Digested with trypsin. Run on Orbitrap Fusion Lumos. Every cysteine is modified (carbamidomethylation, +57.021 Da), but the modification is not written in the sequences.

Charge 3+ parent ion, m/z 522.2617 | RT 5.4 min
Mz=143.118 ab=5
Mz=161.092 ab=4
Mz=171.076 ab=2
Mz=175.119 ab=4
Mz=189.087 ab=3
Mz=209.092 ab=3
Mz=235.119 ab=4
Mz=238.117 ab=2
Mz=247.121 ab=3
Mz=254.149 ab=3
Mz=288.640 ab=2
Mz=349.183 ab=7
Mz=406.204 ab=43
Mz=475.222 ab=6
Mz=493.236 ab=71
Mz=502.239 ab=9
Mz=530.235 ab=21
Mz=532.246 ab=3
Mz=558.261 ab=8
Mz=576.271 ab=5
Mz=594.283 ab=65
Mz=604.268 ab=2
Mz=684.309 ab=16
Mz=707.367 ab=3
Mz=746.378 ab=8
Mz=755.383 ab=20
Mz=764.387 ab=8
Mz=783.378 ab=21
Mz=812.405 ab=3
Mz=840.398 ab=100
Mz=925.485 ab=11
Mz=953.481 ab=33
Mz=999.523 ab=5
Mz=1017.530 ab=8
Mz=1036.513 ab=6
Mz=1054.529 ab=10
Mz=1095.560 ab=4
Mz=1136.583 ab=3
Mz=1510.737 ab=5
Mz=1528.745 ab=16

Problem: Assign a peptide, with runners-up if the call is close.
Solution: EPSPHPGVGLTSGSSR
Confidence: 99%

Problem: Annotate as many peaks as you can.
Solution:
161.092: internal-TS-CO
171.076: internal-TS-H2O
175.119: y1
189.087: internal-TS
209.092: b2-H2O
235.119: internal-PH
238.117: y5-H2O(2+)
247.121: y5(2+)
254.149: internal-PGV
288.640: y6-H2O(2+)
349.183: y3
406.204: y4
475.222: y5-H2O
493.236: y5
530.235: b5-H2O
576.271: y6-H2O
594.283: y6
684.309: b7-H2O
707.367: y7
746.378: y8-H2O
764.387: y8
783.378: b8-H2O
840.398: b9-H2O
953.481: b10-H2O
999.523: y11-H2O
1017.530: y11
1054.529: b11-H2O
1136.583: y12-H2O

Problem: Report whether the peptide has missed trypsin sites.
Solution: No, none.

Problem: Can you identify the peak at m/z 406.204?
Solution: The peak at m/z 406.204 belongs to y4, i.e. the last 4 residues (GSSR), charge 1+.

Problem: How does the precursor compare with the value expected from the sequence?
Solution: Calc. m/z 522.2620, error -0.6 ppm.